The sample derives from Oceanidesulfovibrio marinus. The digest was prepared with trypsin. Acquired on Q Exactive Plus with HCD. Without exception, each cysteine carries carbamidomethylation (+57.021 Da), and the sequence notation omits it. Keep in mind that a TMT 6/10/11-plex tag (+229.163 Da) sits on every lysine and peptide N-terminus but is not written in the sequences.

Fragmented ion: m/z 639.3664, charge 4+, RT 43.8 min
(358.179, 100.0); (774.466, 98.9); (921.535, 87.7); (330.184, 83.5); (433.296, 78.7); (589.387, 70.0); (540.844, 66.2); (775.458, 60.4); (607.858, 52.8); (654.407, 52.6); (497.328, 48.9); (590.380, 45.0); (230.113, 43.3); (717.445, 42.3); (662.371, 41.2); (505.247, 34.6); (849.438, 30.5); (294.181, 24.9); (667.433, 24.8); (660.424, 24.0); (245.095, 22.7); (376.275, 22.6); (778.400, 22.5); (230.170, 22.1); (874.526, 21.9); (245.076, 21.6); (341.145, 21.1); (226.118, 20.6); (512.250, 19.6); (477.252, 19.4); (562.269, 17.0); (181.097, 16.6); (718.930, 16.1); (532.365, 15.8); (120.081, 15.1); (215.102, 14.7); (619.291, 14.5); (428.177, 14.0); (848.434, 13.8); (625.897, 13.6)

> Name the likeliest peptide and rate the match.
1) EVFGIVDEEGAVSPYKK - 99%

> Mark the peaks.
- y1+, 376.275
- y4++, 497.328
- y5++, 540.844
- y6++, 590.380
- y7++, 625.897
- y8++, 654.407
- y9++, 718.930
- b4+, 662.371
- b5+, 775.458
- b6+, 874.526
- imm(F), 120.081
- tag ion, 230.170

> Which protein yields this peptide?
Rho termination factor, N-terminal domain (DQK91_04380, A0A6P1ZP84), residues 34 to 50.

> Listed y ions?
y1, y4, y5, y6, y7, y8 and y9.

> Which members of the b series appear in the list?
b4, b5 and b6.

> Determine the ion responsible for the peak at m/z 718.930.
The ion observed at m/z 718.930 is y9++. It represents the last 9 residues (EGAVSPYKK), charge 2+.